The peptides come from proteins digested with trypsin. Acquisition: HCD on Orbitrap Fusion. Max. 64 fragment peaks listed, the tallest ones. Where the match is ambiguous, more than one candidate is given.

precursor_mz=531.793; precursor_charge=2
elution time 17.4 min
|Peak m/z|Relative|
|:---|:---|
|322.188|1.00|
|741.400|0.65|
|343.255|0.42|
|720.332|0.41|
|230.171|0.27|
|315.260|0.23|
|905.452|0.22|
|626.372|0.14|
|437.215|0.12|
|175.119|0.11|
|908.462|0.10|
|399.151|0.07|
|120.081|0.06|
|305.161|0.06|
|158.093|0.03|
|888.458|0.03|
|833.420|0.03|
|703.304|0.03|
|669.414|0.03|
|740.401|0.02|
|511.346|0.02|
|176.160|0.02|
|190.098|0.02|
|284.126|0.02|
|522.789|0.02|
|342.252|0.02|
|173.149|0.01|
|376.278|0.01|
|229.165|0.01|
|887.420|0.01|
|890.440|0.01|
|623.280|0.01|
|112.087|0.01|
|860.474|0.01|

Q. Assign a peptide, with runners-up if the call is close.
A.
#1 [TMT6plex]-IPADDFR (0.99)

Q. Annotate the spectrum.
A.
m/z 175.119: y1
m/z 322.188: y2
m/z 437.215: y3
m/z 623.280: y5
m/z 720.332: y6
m/z 343.255: b1
m/z 511.346: b3
m/z 626.372: b4
m/z 741.400: b5
m/z 158.093: y1-17
m/z 305.161: y2-17
m/z 703.304: y6-17
m/z 315.260: a1
m/z 522.789: p-18^2+
m/z 284.126: internal-PAD
m/z 399.151: internal-PADD
m/z 112.087: imm R-17
m/z 120.081: imm F
m/z 230.171: cleaved tag

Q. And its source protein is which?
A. Peptidase M20 dimerisation domain-containing protein (CHLRE_12g508500v5, A8IKB4), residues 500 to 506.